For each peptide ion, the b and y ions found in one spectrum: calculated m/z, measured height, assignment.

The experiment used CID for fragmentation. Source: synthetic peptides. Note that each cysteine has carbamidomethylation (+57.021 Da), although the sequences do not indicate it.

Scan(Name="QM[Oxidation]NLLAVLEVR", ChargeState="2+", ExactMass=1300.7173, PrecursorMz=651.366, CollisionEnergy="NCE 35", ions=[
    (686.42,100.0,"y6"),
    (516.31,80.0,"y4"),
    (799.50,70.0,"y7"),
    (615.38,60.0,"y5"),
    (403.23,35.0,"y3"),
    (687.35,35.0,"b6"),
    (616.31,25.0,"b5"),
    (274.19,20.0,"y2"),
    (1026.63,15.0,"y9"),
    (503.23,5.0,"b4"),
    (786.42,5.0,"b7"),
    (912.59,5.0,"y8")
])

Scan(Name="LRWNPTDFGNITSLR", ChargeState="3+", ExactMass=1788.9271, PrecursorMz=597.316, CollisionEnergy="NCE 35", ions=[
    (657.83,100.0,"b11²⁺"),
    (476.28,91.3,"y4"),
    (375.24,30.4,"y3"),
    (708.36,30.4,"b12²⁺"),
    (384.71,26.1,"b6²⁺"),
    (544.27,26.1,"b9²⁺"),
    (589.37,26.1,"y5"),
    (760.43,26.1,"y7"),
    (442.22,21.7,"b7²⁺"),
    (515.76,21.7,"b8²⁺"),
    (570.31,21.7,"b4"),
    (703.41,17.4,"y6"),
    (454.25,13.0,"y8²⁺"),
    (610.82,13.0,"y11²⁺"),
    (883.44,13.0,"b7"),
    (1022.53,13.0,"y9"),
    (751.87,8.7,"b13²⁺"),
    (907.50,8.7,"y8"),
    (270.19,4.3,"b2"),
    (288.20,4.3,"y2"),
    (511.77,4.3,"y9²⁺"),
    (808.41,4.3,"b14²⁺")
])